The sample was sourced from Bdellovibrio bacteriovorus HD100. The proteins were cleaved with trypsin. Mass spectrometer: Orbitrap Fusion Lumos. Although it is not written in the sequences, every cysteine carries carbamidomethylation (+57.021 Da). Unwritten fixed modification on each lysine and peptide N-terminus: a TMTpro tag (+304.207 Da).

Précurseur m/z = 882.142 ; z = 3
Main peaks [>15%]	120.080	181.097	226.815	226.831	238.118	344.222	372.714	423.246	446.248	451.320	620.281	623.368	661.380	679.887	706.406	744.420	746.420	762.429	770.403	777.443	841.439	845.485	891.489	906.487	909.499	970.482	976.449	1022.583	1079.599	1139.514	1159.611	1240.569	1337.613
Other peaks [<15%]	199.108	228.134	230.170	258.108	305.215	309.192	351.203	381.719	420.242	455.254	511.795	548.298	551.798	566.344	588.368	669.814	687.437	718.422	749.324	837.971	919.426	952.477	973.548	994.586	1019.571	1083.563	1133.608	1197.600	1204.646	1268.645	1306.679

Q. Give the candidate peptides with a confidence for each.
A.
#1 DAGITFIGPTVANIEAM(+15.99)GDK, 99%

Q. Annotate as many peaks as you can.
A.
451.320 y1
566.344 y2
623.368 y3
770.403 y4
841.439 y5
970.482 y6
1083.563 y7
1197.600 y8
1268.645 y9
420.242 b1
548.298 b3
661.380 b4
762.429 b5
909.499 b6
1022.583 b7
1079.599 b8
706.406 y4-CH4SO
777.443 y5-CH4SO
906.487 y6-CH4SO
952.477 y6-H2O
1019.571 y7-CH4SO
1133.608 y8-CH4SO
1204.646 y9-CH4SO
744.420 b5-H2O
891.489 b6-H2O
994.586 a7
181.097 internal PT-H2O
199.108 internal PT
228.134 internal NI
120.080 F immonium
305.215 cleaved tag

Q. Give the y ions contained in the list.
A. y1, y2, y3, y4, y5, y6, y7, y8 and y9.

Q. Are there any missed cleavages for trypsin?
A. No missed sites.